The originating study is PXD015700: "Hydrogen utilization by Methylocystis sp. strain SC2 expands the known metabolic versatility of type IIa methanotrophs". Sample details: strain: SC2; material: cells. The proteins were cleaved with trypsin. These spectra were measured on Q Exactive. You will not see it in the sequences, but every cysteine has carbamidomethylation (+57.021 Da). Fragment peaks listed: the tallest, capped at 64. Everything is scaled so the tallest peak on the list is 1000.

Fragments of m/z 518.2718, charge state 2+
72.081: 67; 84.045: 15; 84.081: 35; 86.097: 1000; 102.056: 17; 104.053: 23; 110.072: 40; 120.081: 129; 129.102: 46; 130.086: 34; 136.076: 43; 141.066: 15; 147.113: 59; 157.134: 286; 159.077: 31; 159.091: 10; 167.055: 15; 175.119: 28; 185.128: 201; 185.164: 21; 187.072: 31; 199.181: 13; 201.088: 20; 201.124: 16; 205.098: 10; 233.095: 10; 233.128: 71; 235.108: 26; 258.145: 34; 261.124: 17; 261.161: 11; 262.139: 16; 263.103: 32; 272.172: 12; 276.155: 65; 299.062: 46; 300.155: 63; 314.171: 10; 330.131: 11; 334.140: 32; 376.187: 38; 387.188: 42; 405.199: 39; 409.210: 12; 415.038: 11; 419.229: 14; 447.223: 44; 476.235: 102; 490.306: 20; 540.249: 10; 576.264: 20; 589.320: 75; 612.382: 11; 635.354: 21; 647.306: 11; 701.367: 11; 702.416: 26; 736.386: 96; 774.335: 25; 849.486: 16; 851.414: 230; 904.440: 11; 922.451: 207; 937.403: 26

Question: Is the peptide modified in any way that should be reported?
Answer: No modification to report.

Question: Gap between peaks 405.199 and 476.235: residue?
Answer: The separation is 71.036, consistent with alanine (A) at residue mass 71.037.

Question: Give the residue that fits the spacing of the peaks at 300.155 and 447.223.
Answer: The step is 147.068; phenylalanine (F) has residue mass 147.068 and matches it.

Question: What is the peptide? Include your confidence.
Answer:
1) IADFLAEEK (0.99)

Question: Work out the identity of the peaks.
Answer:
84.045	imm E-H2O
84.081	imm K-NH3
86.097	imm L/I
102.056	imm E
120.081	imm F
129.102	y1-H2O+
130.086	y1-NH3+
147.113	y1+
157.134	a2+
159.077	int AD-CO
185.128	b2+
187.072	int AD
201.088	int AE
235.108	int DF-CO
258.145	y2-H2O+
261.161	int FL
263.103	int DF
276.155	y2+
300.155	b3+
314.171	int LAE
330.131	int AEE
334.140	int ADF
376.187	int DFL
387.188	y3-H2O+
405.199	y3+
419.229	a4+
447.223	b4+
476.235	y4+
589.320	y5+
736.386	y6+
851.414	y7+
904.440	y8-H2O+
922.451	y8+